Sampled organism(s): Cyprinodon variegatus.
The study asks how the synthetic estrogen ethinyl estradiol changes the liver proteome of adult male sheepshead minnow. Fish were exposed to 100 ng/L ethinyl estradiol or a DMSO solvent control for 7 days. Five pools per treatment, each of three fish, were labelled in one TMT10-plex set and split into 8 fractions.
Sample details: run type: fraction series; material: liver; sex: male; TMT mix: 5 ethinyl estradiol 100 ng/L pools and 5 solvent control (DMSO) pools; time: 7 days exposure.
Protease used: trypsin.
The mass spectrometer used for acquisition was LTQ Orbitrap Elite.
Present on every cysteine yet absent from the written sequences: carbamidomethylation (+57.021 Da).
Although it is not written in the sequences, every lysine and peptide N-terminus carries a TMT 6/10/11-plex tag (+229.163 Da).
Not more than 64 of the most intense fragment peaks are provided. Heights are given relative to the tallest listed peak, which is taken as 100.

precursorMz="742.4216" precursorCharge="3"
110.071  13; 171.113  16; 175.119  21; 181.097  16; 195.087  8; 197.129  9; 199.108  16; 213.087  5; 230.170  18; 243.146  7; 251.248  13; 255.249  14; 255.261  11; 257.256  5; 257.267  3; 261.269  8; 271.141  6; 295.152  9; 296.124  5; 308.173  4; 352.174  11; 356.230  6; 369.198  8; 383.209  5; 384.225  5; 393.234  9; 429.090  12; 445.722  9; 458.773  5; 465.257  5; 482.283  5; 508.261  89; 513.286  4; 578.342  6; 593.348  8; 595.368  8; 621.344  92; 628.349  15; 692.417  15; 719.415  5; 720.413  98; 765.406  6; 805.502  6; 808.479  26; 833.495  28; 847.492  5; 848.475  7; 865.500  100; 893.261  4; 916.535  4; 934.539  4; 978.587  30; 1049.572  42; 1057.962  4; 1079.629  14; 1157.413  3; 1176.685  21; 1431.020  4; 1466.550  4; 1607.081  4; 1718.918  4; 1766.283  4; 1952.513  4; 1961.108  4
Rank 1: YDLVLTDPTIGGGVLLGHR
Estimated confidence: 99%
Precursor mass error: +0.5 ppm | Bonds covered: 15 of 18 | Neutral mass: 2224.243 Da | Residues the ladder does not order: G12-V14, G17-H18
Marked peaks:
y9	865.500
b4	720.413
b3	621.344
b2	508.261
b7	1049.572
y10	978.587
b5	833.495
y8	808.479
y1	175.119
y12	1176.685
intact tag	230.170
int PT-H2O	181.097
int IG	171.113
int PT	199.108
a4	692.417
y11	1079.629
imm H	110.071
y3-NH3	352.174
y2-NH3	295.152
b1	393.234
a3	593.348
y5	595.368
int GH	195.087
y3	369.198
y9-NH3	848.475
int GGGV	271.141
a5	805.502
y5-NH3	578.342
y4	482.283
y4-NH3	465.257
int DP	213.087
b6	934.539
int LGH	308.173
b6-H2O	916.535